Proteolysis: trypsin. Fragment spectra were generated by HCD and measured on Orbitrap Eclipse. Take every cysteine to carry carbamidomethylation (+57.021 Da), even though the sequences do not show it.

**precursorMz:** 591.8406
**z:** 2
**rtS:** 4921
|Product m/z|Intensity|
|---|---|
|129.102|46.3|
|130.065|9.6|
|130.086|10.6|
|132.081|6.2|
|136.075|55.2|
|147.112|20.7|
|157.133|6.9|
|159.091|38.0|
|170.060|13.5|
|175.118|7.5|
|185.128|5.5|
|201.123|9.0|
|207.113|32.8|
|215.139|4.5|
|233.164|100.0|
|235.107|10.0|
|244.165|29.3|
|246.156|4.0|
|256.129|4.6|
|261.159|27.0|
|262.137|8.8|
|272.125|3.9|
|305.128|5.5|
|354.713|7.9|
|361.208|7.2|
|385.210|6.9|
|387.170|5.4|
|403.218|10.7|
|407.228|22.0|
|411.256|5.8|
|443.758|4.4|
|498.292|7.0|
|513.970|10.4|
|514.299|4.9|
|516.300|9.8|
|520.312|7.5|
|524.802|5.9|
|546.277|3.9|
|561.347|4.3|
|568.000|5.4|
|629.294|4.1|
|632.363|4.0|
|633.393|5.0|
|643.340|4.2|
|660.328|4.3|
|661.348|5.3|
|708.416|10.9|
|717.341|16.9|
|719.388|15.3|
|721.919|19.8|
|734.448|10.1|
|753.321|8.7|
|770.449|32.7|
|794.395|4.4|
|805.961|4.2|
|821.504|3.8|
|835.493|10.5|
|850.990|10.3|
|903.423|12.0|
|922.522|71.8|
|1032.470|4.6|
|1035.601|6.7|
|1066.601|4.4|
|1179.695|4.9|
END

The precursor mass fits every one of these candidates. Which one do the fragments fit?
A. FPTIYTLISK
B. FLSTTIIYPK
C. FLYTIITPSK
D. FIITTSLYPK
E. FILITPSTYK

Final answer: B, FLSTTIIYPK. The number of matched b and y ions is 2 for A, 10 for B, 4 for C, 7 for D and 4 for E.

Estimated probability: 99%
Ions assigned: 129.10 [y1-H2O]; 130.09 [y1-NH3]; 136.08 [imm. Y]; 147.11 [y1]; 201.12 [internal-LS]; 215.14 [internal-TI]; 233.16 [a2]; 244.17 [y2]; 261.16 [b2]; 403.22 [internal-LSTT]; 407.23 [y3]; 520.31 [y4]; 633.39 [y5]; 734.45 [y6]; 835.49 [y7]; 922.52 [y8]; 1035.60 [y9]